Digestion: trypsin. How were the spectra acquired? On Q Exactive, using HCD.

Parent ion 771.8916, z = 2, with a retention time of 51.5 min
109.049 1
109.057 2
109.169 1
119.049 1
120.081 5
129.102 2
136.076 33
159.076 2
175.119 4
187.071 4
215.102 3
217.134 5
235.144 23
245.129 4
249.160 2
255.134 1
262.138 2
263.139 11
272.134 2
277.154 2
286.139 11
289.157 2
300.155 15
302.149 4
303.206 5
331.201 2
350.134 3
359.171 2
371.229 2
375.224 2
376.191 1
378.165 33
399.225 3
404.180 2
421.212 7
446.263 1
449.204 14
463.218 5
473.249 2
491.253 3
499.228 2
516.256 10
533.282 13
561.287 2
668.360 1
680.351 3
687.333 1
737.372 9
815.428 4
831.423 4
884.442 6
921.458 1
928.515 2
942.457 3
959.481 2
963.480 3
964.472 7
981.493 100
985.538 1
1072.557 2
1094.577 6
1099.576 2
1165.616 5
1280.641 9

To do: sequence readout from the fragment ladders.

The precursor, m/z 771.8916 with charge state 2+, has neutral mass 1541.769 Da.

y series, reading in from the C-terminus, initial value water plus a proton (19.018):
y1 175.119: +156.101 = R
y? 533.282: +358.163 = a gap (residues unknown)
y? 680.351: +147.069 = F
y? 737.372: +57.021 = G
y? 884.442: +147.070 = F
y? 981.493: +97.051 = P
y? 1094.577: +113.084 = L/I
y? 1165.616: +71.039 = A
y? 1280.641: +115.025 = D
MH+ exceeds the last y ion by 262.13, corresponding to tentatively V + Y, order unknown

Starting from a proton (1.007), the b series reads from the N-terminus:
b2 263.139: +262.132 = tentatively V + Y, order unknown
b3 378.165: +115.026 = D
b4 449.204: +71.039 = A

These singly charged ions give only part of the sequence: {262.132}DALPFGF{358.163}R. Read L as L or I.

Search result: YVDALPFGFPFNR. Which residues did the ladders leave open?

YV accounts for the 262.132 gap (calc. 262.132).
PFN accounts for the 358.163 gap (calc. 358.164).
Total: 1541.767 Da calculated, 1541.769 Da from the precursor.

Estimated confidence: very high, 99%
What each peak is:
mz,ion
120.08,imm(F)
136.08,imm(Y)
159.08,internal-DA-CO
175.12,y_1
187.07,internal-DA
215.10,internal-VD
235.14,a_2
245.13,b_2-H2O
263.14,b_2
272.13,y_2-NH3
286.14,internal-VDA
300.16,internal-DAL
302.15,internal-PFG
359.17,internal-PFN
378.17,b_3
399.23,internal-VDAL
449.20,b_4
491.25,y_8^2+
516.26,y_4-NH3
533.28,y_4
680.35,y_5
737.37,y_6
884.44,y_7
964.47,y_8-NH3
981.49,y_8
1094.58,y_9
1165.62,y_10
1280.64,y_11